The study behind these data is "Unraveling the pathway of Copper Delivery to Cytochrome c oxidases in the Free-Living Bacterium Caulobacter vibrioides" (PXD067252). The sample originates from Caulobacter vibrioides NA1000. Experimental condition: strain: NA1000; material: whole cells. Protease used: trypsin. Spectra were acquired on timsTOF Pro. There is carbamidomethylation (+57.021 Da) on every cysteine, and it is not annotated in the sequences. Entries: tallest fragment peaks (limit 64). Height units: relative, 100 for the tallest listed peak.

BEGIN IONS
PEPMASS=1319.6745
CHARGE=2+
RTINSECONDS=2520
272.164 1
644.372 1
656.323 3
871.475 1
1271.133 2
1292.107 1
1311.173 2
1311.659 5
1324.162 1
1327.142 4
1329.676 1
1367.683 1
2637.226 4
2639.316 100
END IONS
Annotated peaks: y6 = 644.372, y13 = 1329.676, b6 = 656.323, y13-18 = 1311.659, parent-17(2+) = 1311.173
Sequences that fit:
1) QDVALEPITAAEAPSAGFPEASLTPR (0.60)
2) none of these (0.40)